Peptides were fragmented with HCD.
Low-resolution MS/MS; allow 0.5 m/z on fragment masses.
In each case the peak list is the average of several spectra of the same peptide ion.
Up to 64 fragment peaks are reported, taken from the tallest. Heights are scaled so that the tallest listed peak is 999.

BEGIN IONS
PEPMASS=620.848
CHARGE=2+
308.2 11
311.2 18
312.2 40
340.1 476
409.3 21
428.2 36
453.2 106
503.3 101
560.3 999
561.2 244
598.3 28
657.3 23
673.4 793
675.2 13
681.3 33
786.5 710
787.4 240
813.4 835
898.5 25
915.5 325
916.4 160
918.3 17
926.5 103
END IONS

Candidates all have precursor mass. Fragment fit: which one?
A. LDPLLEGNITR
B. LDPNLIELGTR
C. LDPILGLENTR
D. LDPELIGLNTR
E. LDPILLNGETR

Pick D, LDPELIGLNTR.

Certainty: 0.99
Fragment matches:
503.3 y4
560.3 y5
673.4 y6
786.5 y7
915.5 y8
681.3 b6
898.5 y8-NH3
308.2 b3-H2O
561.2 y5 isotope
787.4 y7 isotope
916.4 y8 isotope